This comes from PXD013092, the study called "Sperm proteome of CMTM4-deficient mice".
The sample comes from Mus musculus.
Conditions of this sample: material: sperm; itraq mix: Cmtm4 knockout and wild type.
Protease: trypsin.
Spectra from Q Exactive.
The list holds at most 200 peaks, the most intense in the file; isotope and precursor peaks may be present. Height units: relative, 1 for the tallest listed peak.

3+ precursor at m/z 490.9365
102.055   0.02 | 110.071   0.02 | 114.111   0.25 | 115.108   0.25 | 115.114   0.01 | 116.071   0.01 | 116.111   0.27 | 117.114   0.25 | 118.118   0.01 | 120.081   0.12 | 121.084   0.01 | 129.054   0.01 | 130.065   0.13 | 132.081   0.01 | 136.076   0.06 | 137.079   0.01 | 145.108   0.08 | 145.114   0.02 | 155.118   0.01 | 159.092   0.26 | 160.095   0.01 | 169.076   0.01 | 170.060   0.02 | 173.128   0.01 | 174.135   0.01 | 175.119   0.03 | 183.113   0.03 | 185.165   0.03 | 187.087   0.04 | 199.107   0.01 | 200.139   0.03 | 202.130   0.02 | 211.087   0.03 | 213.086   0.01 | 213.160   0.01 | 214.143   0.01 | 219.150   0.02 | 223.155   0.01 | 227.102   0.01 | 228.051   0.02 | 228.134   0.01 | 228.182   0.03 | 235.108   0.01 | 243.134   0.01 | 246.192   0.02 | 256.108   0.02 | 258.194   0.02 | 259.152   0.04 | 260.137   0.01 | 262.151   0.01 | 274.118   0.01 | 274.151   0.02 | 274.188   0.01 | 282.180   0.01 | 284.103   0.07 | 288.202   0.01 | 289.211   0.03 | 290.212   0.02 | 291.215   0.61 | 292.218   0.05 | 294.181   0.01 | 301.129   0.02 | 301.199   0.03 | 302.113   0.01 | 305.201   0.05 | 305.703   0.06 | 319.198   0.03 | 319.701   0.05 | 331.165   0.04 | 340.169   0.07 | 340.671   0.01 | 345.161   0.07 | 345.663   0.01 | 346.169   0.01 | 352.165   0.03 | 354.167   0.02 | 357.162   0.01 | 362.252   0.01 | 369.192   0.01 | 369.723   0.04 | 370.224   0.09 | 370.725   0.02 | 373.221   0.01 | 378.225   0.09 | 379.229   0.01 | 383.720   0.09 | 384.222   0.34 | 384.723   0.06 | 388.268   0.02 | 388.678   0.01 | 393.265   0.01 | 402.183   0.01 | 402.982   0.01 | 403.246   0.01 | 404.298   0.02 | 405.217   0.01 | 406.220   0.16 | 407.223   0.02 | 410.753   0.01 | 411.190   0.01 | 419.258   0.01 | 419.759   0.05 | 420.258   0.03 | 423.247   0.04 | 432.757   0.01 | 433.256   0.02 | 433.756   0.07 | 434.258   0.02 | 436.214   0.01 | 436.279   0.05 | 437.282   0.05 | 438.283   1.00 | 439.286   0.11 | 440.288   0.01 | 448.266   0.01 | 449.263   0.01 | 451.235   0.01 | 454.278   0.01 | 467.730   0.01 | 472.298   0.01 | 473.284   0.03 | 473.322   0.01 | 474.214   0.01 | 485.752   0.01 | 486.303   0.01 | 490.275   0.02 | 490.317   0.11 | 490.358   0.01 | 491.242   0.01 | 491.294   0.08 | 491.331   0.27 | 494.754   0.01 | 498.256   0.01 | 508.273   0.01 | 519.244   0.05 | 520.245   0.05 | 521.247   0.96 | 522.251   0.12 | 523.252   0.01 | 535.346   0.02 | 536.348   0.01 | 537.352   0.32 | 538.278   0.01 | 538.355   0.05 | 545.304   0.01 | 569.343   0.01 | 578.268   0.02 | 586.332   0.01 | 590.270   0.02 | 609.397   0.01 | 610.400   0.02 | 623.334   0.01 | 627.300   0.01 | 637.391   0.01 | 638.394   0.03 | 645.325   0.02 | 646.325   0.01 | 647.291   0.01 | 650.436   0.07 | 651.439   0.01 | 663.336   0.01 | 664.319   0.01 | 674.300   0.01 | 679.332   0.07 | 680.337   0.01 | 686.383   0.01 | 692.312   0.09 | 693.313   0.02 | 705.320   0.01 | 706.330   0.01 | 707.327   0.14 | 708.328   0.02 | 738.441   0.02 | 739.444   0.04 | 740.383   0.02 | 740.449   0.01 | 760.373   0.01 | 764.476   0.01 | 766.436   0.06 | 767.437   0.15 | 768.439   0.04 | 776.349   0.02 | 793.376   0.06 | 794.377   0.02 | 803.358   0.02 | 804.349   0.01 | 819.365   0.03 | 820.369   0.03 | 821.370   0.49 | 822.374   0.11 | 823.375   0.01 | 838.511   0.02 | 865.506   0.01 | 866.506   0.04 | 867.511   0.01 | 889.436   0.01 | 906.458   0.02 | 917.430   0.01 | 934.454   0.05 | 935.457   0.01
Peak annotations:
reporter ion 114.111
reporter ion 115.108
reporter ion 115.114
reporter ion 116.111
reporter ion 117.114
reporter ion isotope 118.118
F immonium 120.081
F immonium isotope 121.084
tag ion 145.108
W immonium 159.092
W immonium isotope 160.095
a1 174.135
internal LV-CO 185.165
internal NL-CO 200.139
b1 202.130
internal LV 213.160
internal NL 228.134
b2 259.152
internal DW-CO 274.118
y1-NH3 274.188
y1 291.215
y1 isotope 292.218
internal WN 301.129
internal DW 302.113
a3 378.225
a3 isotope 379.229
b3 406.220
b3 isotope 407.223
y2 438.283
y2 isotope 439.286
y2 2nd isotope 440.288
b4 521.247
b4 isotope 522.251
b4 2nd isotope 523.252
y3 537.352
y3 isotope 538.355
y4 650.436
y4 isotope 651.439
a5 679.332
a5 isotope 680.337
b5 707.327
b5 isotope 708.328
y5 764.476
a6 793.376
a6 isotope 794.377
b6-H2O 803.358
b6-NH3 804.349
b6 821.370
b6 isotope 822.374
b6 2nd isotope 823.375
a7 906.458
b7-NH3 917.430
b7 934.454
b7 isotope 935.457
Ranking:
  [iTRAQ4plex]-GGFDWNLVFK[iTRAQ4plex] [0.99]
Modifications: an iTRAQ 4-plex tag on the N-terminus and an iTRAQ 4-plex tag on K10 | Formula: C66[13C]6H103N15[15N]2O16 | Calculated mass: 1469.7911 Da | Precursor mass error: -2.3 ppm | Matched intensity: 61% | Bonds covered: 9 of 9 | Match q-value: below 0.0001 | Protein: Polypeptide N-acetylgalactosaminyltransferase 2 (Galnt2, Q6PB93) | Residues: 271-280 | Species: Mus musculus